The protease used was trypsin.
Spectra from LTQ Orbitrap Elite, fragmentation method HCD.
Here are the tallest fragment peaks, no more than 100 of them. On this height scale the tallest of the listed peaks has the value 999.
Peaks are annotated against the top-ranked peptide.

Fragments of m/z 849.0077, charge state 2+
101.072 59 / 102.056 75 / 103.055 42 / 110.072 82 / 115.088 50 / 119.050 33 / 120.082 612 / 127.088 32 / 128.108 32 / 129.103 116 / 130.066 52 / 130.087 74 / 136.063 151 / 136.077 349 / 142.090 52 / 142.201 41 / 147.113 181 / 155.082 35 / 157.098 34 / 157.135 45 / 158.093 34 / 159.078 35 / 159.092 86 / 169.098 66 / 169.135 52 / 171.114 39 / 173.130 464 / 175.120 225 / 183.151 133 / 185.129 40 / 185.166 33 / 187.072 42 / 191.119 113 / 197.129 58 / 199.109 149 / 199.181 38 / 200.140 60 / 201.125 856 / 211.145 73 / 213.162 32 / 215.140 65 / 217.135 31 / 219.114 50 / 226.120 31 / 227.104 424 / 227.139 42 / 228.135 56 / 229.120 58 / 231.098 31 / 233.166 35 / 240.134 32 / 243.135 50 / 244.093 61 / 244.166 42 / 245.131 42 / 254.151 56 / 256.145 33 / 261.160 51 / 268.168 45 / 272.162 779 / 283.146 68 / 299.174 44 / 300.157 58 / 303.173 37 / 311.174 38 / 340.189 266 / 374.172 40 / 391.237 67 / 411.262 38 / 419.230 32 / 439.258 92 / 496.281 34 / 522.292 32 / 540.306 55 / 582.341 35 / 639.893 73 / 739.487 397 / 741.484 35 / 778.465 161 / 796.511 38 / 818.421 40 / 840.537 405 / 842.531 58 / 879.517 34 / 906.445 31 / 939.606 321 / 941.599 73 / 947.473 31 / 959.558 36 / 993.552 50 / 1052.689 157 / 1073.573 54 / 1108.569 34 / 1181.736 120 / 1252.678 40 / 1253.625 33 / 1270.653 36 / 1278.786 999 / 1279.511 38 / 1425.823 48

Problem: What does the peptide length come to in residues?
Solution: Peptide length = 16 residues.

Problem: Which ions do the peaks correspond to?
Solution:
175.120,y1 +R
739.487,y7
840.537,y8 +T
939.606,y9 +V
1052.689,y10 +L
1181.736,y11 +E
1278.786,y12 +P
639.893,y12(2+)
201.125,b2 +SI
272.162,b3 +A
419.230,b4 +F
158.093,y1-NH3
254.151,b3-H2O
173.130,a2
244.166,a3
391.237,a4
157.135,int. IA-CO
169.098,int. PA
171.114,int. AV
185.129,int. IA
185.166,int. LV-CO
191.119,int. AF-CO
199.109,int. TP
213.162,int. LV
215.140,int. EL-CO
217.135,int. FP-CO
219.114,int. AF
227.104,int. PE
243.135,int. EL
245.131,int. FP
268.168,int. PAV
340.189,int. PEL
374.172,int. FPE
411.262,int. LVTP
439.258,int. PELV
540.306,int. PELVT
102.056,imm. E
120.082,imm. F

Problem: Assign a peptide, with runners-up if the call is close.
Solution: {"SIAFPELVTPAVLALR": 0.99}

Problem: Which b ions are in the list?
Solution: b2, b3 and b4.